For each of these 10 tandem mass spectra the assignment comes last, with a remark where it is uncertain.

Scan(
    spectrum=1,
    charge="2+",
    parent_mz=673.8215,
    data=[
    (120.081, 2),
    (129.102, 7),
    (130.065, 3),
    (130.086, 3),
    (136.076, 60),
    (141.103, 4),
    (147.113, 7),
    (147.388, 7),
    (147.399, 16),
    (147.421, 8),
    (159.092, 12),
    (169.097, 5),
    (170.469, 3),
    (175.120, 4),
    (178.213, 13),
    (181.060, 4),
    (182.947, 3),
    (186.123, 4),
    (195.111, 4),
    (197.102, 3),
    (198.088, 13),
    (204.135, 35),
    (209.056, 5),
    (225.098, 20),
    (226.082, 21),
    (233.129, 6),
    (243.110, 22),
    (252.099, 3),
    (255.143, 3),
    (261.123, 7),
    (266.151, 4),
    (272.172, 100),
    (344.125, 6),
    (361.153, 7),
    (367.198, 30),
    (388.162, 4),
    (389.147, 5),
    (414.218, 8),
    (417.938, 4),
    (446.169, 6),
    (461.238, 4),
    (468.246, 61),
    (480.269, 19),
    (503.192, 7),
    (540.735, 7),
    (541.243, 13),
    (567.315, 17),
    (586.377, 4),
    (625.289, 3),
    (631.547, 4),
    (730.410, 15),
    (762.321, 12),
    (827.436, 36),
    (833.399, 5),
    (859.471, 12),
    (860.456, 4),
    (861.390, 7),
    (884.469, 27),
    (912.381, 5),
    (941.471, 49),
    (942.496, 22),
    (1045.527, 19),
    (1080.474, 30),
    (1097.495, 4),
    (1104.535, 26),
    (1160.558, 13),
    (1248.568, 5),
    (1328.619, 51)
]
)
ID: QNYGGPYVTYGK (confidence 99%)
Calculated monoisotopic mass: 1345.6303 Da
Cleavages seen: 8 of 11
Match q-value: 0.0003
Observed mass: 1345.628 Da
Stretches of unproven order: Q1-N2, P6-Y7
Fragment annotation: 147.113 = y1+, 204.135 = y2+, 367.198 = y3+, 468.246 = y4+, 567.315 = y5+, 827.436 = y7+, 414.218 = y7++, 941.471 = y9+, 1104.535 = y10+, 243.110 = b2+, 129.102 = y1-H2O+, 130.086 = y1-NH3+, 186.123 = y2-H2O+, 225.098 = b2-H2O+, 226.082 = b2-NH3+, 388.162 = b3-H2O+, 389.147 = b3-NH3+, 446.169 = b4-NH3+, 503.192 = b5-NH3+, 762.321 = b7-H2O+, 861.390 = b8-H2O+, 233.129 = int PY-CO, 261.123 = int PY, 461.238 = int PYVT, 136.076 = Y immonium

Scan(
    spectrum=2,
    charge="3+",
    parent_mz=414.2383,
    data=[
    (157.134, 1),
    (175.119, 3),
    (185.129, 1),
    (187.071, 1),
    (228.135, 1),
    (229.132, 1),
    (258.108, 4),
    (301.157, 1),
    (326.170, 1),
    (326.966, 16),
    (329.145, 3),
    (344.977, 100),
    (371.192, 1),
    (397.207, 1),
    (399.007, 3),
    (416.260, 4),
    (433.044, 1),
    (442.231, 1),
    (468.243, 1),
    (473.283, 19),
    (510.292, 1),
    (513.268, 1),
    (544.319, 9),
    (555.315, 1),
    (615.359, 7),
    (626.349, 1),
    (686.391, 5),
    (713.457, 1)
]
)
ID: ALEAVAAQVAAAR (confidence 90%)
Calculated monoisotopic mass: 1239.6935 Da
Cleavages seen: 4 of 12
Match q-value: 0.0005
Observed mass: 1239.693 Da
Stretches of unproven order: A1-L2, E3-A6, Q8-A12
Fragment annotation: 175.119 = y1+, 615.359 = y6+, 686.391 = y7+, 185.129 = b2+, 555.315 = b6+, 626.349 = b7+, 229.132 = y2-NH3+, 157.134 = a2+

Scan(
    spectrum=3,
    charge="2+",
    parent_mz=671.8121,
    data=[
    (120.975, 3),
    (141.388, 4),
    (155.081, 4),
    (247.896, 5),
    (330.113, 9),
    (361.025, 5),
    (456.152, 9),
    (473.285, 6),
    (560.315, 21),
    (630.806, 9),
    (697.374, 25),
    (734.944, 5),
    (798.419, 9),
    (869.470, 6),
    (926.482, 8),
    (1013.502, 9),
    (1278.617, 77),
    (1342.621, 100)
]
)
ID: (pyro)-QAM(ox)SGATHSAGGLR (confidence 99%)
Calculated monoisotopic mass: 1341.6095 Da
Cleavages seen: 7 of 13
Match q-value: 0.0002
Observed mass: 1341.610 Da
Stretches of unproven order: Q1-M3, A10-R14
Fragment annotation: 473.285 = y5+, 560.315 = y6+, 697.374 = y7+, 798.419 = y8+, 869.470 = y9+, 926.482 = y10+, 1013.502 = y11+, 330.113 = b3+, 456.152 = b5-H2O+, 155.081 = a2+, 1342.621 = precursor+

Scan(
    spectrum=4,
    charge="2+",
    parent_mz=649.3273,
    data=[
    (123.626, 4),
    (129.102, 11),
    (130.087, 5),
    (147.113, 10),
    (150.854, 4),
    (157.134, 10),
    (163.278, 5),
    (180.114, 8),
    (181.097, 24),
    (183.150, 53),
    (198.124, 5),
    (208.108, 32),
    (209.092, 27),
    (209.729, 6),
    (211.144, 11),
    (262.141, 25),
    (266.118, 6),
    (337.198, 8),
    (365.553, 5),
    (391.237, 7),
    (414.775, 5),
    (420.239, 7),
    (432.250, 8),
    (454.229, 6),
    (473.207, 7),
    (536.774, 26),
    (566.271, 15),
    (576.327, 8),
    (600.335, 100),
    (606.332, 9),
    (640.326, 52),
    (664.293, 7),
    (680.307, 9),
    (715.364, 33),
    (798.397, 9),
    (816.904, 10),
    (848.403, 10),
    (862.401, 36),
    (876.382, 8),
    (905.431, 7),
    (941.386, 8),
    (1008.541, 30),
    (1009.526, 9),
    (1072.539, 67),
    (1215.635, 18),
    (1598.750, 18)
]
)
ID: QPPIM(ox)DPAGLDK (confidence 99%)
Calculated monoisotopic mass: 1296.6384 Da
Cleavages seen: 7 of 11
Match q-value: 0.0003
Observed mass: 1296.640 Da
Stretches of unproven order: Q1-P2, P3-I4, P7-A8, G9-L10
Fragment annotation: 147.113 = y1+, 262.141 = y2+, 432.250 = y4+, 600.335 = y6+, 715.364 = y7+, 862.401 = y8+, 1072.539 = y10+, 536.774 = y10++, 129.102 = y1-H2O+, 130.087 = y1-NH3+, 798.397 = y8-CH4SO+, 1008.541 = y10-CH4SO+, 208.108 = b2-H2O+, 209.092 = b2-NH3+, 566.271 = b5-NH3+, 680.307 = b6-H2O+, 848.403 = b8-H2O+, 198.124 = a2+, 640.326 = precursor-H2O++, 183.150 = int PI-CO, 211.144 = int PI, 454.229 = int PAGLD, 473.207 = int PIM(ox)D

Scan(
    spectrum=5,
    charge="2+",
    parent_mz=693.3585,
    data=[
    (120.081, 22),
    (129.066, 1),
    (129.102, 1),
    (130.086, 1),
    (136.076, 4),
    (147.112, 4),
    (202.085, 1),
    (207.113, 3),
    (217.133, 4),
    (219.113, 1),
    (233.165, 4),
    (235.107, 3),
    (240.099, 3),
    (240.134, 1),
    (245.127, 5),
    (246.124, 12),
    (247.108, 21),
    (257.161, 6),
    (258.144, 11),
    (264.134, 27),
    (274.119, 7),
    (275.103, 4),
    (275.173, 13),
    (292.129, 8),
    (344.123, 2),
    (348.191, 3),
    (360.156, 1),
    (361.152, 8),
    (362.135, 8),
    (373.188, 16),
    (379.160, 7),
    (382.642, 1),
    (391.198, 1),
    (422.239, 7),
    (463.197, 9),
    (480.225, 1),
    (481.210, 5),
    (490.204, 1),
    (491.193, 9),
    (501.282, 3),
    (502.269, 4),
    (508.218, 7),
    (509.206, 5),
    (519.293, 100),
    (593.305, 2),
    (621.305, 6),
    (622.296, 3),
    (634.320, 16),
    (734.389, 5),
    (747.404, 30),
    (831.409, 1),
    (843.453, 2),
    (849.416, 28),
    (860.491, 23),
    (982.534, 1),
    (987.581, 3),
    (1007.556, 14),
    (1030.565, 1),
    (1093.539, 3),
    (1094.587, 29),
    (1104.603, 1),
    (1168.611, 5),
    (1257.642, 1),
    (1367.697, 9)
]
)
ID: QYSFILDPFQK (confidence 99%)
Calculated monoisotopic mass: 1384.7027 Da
Cleavages seen: 10 of 10
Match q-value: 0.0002
Observed mass: 1384.702 Da
Stretches of unproven order: none
Fragment annotation: 147.112 = y1+, 275.173 = y2+, 422.239 = y3+, 519.293 = y4+, 634.320 = y5+, 747.404 = y6+, 860.491 = y7+, 1007.556 = y8+, 1094.587 = y9+, 1257.642 = y10+, 292.129 = b2+, 379.160 = b3+, 129.102 = y1-H2O+, 130.086 = y1-NH3+, 257.161 = y2-H2O+, 258.144 = y2-NH3+, 501.282 = y4-H2O+, 502.269 = y4-NH3+, 843.453 = y7-NH3+, 274.119 = b2-H2O+, 275.103 = b2-NH3+, 361.152 = b3-H2O+, 362.135 = b3-NH3+, 508.218 = b4-H2O+, 509.206 = b4-NH3+, 621.305 = b5-H2O+, 734.389 = b6-H2O+, 849.416 = b7-H2O+, 1093.539 = b9-H2O+, 264.134 = a2+, 207.113 = int SF-CO, 217.133 = int PF-CO, 235.107 = int SF, 245.127 = int PF, 348.191 = int SFI, 360.156 = int DPF, 373.188 = int PFQ, 120.081 = F immonium, 136.076 = Y immonium

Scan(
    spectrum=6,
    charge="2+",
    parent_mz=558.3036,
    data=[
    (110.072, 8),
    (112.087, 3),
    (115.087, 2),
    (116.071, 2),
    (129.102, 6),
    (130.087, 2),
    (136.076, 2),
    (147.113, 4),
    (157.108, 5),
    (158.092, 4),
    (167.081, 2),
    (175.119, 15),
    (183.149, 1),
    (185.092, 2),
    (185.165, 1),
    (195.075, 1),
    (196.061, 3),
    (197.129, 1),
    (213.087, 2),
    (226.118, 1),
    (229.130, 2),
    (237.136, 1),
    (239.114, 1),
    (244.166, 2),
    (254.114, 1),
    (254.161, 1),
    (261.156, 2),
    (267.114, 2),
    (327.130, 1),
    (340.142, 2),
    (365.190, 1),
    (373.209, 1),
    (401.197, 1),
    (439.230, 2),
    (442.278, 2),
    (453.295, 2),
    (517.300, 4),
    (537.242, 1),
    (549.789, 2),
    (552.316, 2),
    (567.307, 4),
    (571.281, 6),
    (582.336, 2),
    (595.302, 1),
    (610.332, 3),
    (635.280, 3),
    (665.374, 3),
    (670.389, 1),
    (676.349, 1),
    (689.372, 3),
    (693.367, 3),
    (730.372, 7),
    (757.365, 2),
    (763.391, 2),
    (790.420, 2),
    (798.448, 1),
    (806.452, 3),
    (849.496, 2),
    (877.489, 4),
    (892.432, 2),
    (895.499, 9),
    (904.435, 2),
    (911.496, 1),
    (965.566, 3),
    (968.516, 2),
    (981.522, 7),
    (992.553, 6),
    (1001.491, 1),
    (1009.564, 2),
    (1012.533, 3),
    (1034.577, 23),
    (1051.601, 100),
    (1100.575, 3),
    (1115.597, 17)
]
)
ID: RPQVEM(ox)LAR (confidence 90%)
Calculated monoisotopic mass: 1114.5917 Da
Cleavages seen: 4 of 8
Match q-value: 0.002
Observed mass: 1114.593 Da
Stretches of unproven order: R1-P2, Q3-E5, L7-A8
Fragment annotation: 175.119 = y1+, 254.161 = b2+, 610.332 = b5+, 757.365 = b6+, 157.108 = y1-H2O+, 158.092 = y1-NH3+, 229.130 = y2-NH3+, 442.278 = y4-CH4SO+, 670.389 = y6-CH4SO+, 798.448 = y7-CH4SO+, 895.499 = y8-CH4SO+, 237.136 = b2-NH3+, 365.190 = b3-NH3+, 693.367 = b6-CH4SO+, 806.452 = b7-CH4SO+, 877.489 = b8-CH4SO+, 582.336 = a5+, 549.789 = precursor-NH3++, 1115.597 = precursor+, 112.087 = R-NH3 immonium

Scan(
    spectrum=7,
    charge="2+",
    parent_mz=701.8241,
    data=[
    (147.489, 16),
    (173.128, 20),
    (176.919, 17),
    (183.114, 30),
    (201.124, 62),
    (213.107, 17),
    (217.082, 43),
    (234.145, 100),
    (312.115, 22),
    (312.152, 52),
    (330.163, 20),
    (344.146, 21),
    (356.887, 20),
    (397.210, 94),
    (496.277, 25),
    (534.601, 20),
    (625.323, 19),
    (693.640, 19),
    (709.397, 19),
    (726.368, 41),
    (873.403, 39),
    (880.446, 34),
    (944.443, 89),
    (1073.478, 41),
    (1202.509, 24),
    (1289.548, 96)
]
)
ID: LSEEAM(ox)TEVYSK (confidence 99%)
Calculated monoisotopic mass: 1401.6334 Da
Cleavages seen: 10 of 11
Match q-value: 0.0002
Observed mass: 1401.634 Da
Stretches of unproven order: S11-K12
Fragment annotation: 234.145 = y2+, 397.210 = y3+, 496.277 = y4+, 625.323 = y5+, 726.368 = y6+, 873.403 = y7+, 944.443 = y8+, 1073.478 = y9+, 1202.509 = y10+, 1289.548 = y11+, 201.124 = b2+, 330.163 = b3+, 880.446 = y8-CH4SO+, 183.114 = b2-H2O+, 312.152 = b3-H2O+, 173.128 = a2+, 217.082 = int SE

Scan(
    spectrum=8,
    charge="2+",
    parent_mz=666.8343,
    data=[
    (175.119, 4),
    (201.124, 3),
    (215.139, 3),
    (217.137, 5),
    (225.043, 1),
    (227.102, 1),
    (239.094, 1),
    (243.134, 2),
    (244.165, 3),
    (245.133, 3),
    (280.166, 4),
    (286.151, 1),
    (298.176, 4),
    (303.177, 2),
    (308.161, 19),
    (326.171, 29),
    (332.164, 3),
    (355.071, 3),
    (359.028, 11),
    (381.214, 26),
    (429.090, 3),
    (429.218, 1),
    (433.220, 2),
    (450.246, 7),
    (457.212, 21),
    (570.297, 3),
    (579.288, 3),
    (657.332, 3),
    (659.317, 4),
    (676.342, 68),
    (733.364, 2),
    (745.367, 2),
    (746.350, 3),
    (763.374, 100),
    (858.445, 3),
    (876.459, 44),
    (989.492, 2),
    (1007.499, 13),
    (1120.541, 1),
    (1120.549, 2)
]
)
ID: (pyro)-QTIMLSPEFQR (confidence 99%)
Calculated monoisotopic mass: 1331.6544 Da
Cleavages seen: 8 of 10
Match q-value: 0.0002
Observed mass: 1331.654 Da
Stretches of unproven order: Q1-I3
Fragment annotation: 175.119 = y1+, 303.177 = y2+, 450.246 = y3+, 579.288 = y4+, 676.342 = y5+, 763.374 = y6+, 876.459 = y7+, 1007.499 = y8+, 326.171 = b3+, 457.212 = b4+, 570.297 = b5+, 657.332 = b6+, 286.151 = y2-NH3+, 433.220 = y3-NH3+, 659.317 = y5-NH3+, 745.367 = y6-H2O+, 746.350 = y6-NH3+, 858.445 = y7-H2O+, 989.492 = y8-H2O+, 308.161 = b3-H2O+, 298.176 = a3+, 429.218 = a4+, 201.124 = int LS, 215.139 = int TI, 217.137 = int IM-CO, 227.102 = int PE, 245.133 = int IM, 332.164 = int MLS

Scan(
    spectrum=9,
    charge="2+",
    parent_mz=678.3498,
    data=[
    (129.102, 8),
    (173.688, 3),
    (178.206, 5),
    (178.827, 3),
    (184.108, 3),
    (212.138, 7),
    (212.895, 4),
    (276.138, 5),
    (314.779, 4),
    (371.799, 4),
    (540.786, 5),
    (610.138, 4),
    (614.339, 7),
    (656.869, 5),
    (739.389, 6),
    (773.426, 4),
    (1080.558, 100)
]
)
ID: M(ox)KPLMLQGHER (confidence 60%)
Observed mass: 1354.685 Da
Fragment annotation: 739.389 = y6+, 1080.558 = y9+, 540.786 = y9++, 276.138 = b2+, 212.138 = b2-CH4SO+

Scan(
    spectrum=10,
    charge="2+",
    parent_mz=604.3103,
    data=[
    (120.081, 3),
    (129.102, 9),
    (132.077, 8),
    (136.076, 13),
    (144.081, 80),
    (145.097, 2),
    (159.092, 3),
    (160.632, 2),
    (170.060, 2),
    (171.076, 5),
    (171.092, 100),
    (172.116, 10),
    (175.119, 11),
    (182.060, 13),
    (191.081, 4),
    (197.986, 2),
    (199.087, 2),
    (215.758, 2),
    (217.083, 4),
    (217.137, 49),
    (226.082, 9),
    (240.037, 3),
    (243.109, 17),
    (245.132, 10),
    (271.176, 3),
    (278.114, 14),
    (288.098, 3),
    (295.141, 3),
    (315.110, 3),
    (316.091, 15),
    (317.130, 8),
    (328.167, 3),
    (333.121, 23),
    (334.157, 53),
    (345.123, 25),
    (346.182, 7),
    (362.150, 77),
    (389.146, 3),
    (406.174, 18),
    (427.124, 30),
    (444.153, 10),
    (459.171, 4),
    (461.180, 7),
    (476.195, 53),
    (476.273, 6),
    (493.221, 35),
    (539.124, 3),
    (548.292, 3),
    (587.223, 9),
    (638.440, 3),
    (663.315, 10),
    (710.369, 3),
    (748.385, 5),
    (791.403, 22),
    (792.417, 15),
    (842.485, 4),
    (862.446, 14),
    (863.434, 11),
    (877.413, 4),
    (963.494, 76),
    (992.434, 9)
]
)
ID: MITAWETSIR (confidence 99%)
Calculated monoisotopic mass: 1206.6067 Da
Cleavages seen: 5 of 9
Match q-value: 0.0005
Observed mass: 1206.606 Da
Stretches of unproven order: M1-I2, W5-E6, T7-I9
Fragment annotation: 175.119 = y1+, 476.273 = y4+, 791.403 = y6+, 862.446 = y7+, 963.494 = y8+, 245.132 = b2+, 346.182 = b3+, 271.176 = y2-NH3+, 328.167 = b3-H2O+, 217.137 = a2+, 159.092 = W immonium

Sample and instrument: Species listed for the study: Spodoptera frugiperda and Trichoplusia ni. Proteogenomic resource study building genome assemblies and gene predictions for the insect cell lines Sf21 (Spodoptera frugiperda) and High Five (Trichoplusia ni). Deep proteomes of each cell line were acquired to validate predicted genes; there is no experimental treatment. Proteolytic enzyme: trypsin. These are deconvoluted peaks, so an ion of higher charge, the precursor included, can appear at its 1+ m/z.